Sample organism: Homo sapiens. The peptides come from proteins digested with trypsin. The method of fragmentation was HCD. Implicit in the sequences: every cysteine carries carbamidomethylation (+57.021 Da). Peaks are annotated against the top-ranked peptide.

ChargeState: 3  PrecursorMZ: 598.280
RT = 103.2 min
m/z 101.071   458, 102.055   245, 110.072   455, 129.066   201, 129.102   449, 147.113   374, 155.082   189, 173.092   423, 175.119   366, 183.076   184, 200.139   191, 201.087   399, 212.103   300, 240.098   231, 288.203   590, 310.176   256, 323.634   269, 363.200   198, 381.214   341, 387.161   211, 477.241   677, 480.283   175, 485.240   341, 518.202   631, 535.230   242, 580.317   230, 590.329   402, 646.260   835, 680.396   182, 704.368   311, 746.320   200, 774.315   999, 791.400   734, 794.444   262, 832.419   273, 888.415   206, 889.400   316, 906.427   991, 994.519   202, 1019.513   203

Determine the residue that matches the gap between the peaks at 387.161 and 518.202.
Measured gap 131.041 versus residue mass 131.040: a match to methionine (M).

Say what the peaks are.
  175.119 y1 +R
  363.200 y3 +ST
  477.241 y4 +N
  590.329 y5 +L
  704.368 y6 +N
  791.400 y7 +S
  906.427 y8 +D
  1019.513 y9 +L
  387.161 b3 +DRD
  518.202 b4 +M
  646.260 b5 +Q
  323.634 b5^2
  774.315 b6 +Q
  888.415 y8-H2O
  889.400 y8-NH3
  746.320 a6
  101.071 immonium Q

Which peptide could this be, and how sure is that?
DRDMQQLDSNLNSTR
How sure: confident
Competing matches: none found

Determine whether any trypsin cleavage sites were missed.
1: after R2.